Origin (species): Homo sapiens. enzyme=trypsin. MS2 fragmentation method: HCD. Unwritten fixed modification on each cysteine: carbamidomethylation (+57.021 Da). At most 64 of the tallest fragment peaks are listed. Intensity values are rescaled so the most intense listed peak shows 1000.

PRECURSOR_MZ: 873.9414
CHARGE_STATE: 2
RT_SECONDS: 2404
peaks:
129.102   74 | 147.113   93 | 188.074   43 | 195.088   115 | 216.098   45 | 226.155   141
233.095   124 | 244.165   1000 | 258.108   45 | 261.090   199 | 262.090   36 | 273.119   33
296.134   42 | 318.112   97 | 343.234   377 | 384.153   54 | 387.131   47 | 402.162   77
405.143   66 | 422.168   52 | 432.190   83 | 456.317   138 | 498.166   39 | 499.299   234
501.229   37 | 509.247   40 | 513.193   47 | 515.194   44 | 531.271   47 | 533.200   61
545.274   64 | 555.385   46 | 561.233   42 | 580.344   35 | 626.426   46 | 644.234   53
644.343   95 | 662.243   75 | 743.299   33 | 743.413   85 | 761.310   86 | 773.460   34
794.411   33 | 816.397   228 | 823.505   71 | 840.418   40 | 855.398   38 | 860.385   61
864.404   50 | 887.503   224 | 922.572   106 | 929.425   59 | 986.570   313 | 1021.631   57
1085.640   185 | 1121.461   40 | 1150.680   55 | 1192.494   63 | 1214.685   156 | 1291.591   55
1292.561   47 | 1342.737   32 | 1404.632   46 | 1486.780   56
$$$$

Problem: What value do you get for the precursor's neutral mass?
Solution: 1745.868 Da, found by subtracting 1.00728 from the m/z and multiplying the difference by 2.

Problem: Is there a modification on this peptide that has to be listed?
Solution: Affirmative: oxidation on M10.

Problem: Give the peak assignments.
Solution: [(129.102, "y1-H2O"), (147.113, "y1"), (216.098, "int(SQ)"), (226.155, "y2-H2O"), (233.095, "a2"), (244.165, "y2"), (258.108, "int(QE)"), (261.090, "b2"), (273.119, "int(GSQ)"), (318.112, "b3"), (343.234, "y3"), (387.131, "b4-H2O"), (402.162, "int(EGSQ)"), (405.143, "b4"), (432.190, "int(VNM[+15.9949]A)"), (456.317, "y4"), (515.194, "b5-H2O"), (533.200, "b5"), (555.385, "y5"), (626.426, "y6"), (644.234, "b6-H2O"), (662.243, "b6"), (743.299, "b7-H2O"), (761.310, "b7"), (773.460, "y7"), (823.505, "y8-CH4SO"), (860.385, "b8"), (887.503, "y8"), (922.572, "y9-CH4SO"), (986.570, "y9"), (1085.640, "y10"), (1121.461, "b10"), (1150.680, "y11-CH4SO"), (1192.494, "b11"), (1214.685, "y11"), (1342.737, "y12"), (1404.632, "b13"), (1486.780, "y14")]

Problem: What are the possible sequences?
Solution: MEGSQEVVNM[+15.9949]AVIVPK (prob. 99%)

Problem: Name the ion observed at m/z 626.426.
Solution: The ion y6 accounts for m/z 626.426: the last 6 residues (AVIVPK), charge 1+.

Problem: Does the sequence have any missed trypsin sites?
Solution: No.

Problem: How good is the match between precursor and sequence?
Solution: Since the calculated m/z is 873.9419, the error works out to -0.5 ppm.